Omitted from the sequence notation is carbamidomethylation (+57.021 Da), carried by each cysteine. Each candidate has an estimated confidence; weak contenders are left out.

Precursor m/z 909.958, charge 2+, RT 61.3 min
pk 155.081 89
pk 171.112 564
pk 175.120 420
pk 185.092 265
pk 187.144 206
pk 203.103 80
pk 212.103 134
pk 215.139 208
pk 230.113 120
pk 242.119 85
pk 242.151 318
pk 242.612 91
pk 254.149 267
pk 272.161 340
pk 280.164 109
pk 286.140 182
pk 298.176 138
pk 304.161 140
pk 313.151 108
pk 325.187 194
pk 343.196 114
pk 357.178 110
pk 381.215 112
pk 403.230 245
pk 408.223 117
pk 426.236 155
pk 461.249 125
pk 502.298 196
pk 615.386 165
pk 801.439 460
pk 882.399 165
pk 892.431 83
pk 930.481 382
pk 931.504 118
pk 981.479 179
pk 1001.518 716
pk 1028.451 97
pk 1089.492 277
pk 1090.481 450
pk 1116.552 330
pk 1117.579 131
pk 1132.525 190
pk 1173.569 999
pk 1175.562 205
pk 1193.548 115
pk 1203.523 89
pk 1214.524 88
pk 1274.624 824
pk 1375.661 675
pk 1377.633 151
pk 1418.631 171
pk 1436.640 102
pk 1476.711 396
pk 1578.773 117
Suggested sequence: LGATTTTGDAEGEIVVER - 99%
Molecular formula: C75H127N21O31
Theoretical neutral mass: 1817.9007 Da
Matched intensity: 61%
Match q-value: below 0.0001
Species: Cupriavidus metallidurans
Observed mass: 1817.901 Da
Order not fixed by the main ion series: L1-G2, G12-E13
Fragment ions:
  171.112 b2
  175.120 y1
  185.092 internal TT-H2O
  203.103 internal TT
  212.103 internal GAT-H2O
  230.113 internal GAT
  242.151 b3
  304.161 y2
  325.187 b4-H2O
  343.196 b4
  403.230 y3
  426.236 b5-H2O
  502.298 y4
  615.386 y5
  801.439 y7
  930.481 y8
  1001.518 y9
  1116.552 y10
  1173.569 y11
  1274.624 y12
  1375.661 y13
  1476.711 y14

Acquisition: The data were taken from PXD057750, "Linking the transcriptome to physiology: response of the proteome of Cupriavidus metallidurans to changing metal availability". Source species: Cupriavidus metallidurans CH34. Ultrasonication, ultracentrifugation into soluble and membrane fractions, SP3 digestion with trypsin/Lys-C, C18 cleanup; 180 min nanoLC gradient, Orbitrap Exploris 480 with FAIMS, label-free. Sample details: medium: Tris-buffered mineral salt medium with sodium gluconate. Proteins were subjected to digestion with trypsin. For these measurements the instrument was Orbitrap Exploris 480 and fragmentation was done by HCD.